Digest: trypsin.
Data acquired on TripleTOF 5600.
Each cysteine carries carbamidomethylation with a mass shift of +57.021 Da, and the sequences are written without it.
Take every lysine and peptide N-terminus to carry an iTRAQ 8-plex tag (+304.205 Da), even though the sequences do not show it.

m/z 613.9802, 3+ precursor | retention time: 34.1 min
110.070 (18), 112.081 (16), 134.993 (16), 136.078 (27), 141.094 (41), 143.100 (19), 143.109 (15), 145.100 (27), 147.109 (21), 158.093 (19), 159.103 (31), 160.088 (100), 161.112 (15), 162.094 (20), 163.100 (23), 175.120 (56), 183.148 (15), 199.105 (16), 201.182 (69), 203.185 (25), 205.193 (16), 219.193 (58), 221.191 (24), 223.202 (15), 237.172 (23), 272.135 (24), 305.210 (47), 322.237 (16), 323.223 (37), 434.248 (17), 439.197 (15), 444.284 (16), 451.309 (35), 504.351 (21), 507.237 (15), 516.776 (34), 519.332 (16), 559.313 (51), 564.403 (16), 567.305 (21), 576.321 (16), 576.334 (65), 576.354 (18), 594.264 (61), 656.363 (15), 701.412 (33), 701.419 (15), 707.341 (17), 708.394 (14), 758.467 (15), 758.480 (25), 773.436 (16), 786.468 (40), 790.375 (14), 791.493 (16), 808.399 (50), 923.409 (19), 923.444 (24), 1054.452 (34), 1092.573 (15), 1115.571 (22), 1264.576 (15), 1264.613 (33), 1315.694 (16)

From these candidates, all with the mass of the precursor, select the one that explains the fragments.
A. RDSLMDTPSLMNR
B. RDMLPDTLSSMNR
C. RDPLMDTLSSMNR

C, sequence RDPLMDTLSSMNR. In terms of matched b and y ions, the counts are 3 for A, 10 for B and 12 for C.

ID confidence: 99%
What each peak is:
y1+	175.120
y4+	507.237
y5+	594.264
y6+	707.341
y7+	808.399
y8+	923.409
y9+	1054.452
y11+	1264.613
b2+	576.334
b4+	786.468
b6++	516.776
b7++	567.305
y1-NH3+	158.093
y2-NH3+	272.135
y7-H2O+	790.375
b2-NH3+	559.313
b3-NH3+	656.363
b7-H2O+	1115.571
b9-H2O+	1315.694
a4+	758.480
cleaved tag	305.210